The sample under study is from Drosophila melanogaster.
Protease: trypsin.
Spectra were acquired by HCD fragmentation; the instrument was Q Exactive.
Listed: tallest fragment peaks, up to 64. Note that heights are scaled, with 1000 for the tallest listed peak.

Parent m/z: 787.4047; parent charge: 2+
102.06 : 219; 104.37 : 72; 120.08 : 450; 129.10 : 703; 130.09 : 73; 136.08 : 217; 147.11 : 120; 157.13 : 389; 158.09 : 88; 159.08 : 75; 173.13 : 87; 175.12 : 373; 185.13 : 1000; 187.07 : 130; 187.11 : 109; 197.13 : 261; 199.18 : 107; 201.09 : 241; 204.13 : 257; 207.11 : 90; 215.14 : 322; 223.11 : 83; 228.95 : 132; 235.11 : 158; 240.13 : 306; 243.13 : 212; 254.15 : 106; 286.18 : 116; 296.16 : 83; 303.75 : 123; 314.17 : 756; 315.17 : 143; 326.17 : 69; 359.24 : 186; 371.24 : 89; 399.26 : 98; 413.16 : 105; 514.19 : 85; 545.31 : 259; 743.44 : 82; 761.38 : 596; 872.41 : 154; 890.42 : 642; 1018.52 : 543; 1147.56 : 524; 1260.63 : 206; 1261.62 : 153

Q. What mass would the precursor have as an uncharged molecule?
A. 1572.795 Da; that is (m/z − 1.00728) times 2.

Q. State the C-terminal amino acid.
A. Arginine, R.

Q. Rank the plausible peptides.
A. LAEIEKESEGELAR (0.99)

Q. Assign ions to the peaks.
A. 175.12 is y1 | 359.24 is y3 | 545.31 is y5 | 761.38 is y7 | 890.42 is y8 | 1018.52 is y9 | 1147.56 is y10 | 1260.63 is y11 | 185.13 is b2 | 314.17 is b3 | 158.09 is y1-NH3 | 872.41 is y8-H2O | 296.16 is b3-H2O | 157.13 is a2 | 286.18 is a3 | 159.08 is internal EG-CO | 187.07 is internal EG | 201.09 is internal AE | 215.14 is internal EI-CO | 243.13 is internal EI | 102.06 is immonium E

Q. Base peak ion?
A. The annotation at m/z 185.13 is b2, which stands for the first 2 residues (LA), charge 1+.